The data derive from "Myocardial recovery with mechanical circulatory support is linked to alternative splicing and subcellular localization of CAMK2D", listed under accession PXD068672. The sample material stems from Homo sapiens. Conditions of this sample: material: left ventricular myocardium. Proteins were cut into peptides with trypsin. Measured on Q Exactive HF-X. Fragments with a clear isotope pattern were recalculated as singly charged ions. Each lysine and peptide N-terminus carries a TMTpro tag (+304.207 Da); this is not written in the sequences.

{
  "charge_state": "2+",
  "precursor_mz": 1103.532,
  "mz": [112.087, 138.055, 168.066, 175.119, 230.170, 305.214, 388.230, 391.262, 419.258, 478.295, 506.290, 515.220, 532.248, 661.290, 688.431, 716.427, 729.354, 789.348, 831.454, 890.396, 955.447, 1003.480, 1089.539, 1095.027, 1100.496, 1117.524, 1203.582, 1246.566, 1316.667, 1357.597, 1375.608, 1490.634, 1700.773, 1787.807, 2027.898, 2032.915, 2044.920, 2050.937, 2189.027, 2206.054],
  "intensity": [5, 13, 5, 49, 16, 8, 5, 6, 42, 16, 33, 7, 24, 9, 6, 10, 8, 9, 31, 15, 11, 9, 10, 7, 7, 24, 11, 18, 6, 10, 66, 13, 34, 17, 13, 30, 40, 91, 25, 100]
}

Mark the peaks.
175.119 y1; 532.248 y4; 661.290 y5; 789.348 y6; 890.396 y7; 1003.480 y8; 1117.524 y9; 1246.566 y10; 1375.608 y11; 1490.634 y12; 1700.773 y14; 1787.807 y15; 419.258 b1; 506.290 b2; 716.427 b4; 831.454 b5; 1089.539 b7; 1203.582 b8; 1316.667 b9; 515.220 y4-NH3; 1100.496 y9-NH3; 1357.597 y11-H2O; 391.262 a1; 478.295 a2; 688.431 a4; 1095.027 p-NH3++; 2206.054 p; 112.087 imm. R-NH3; 305.214 cleaved tag

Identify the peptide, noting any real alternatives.
NSPLDEENLTQENQDR 99%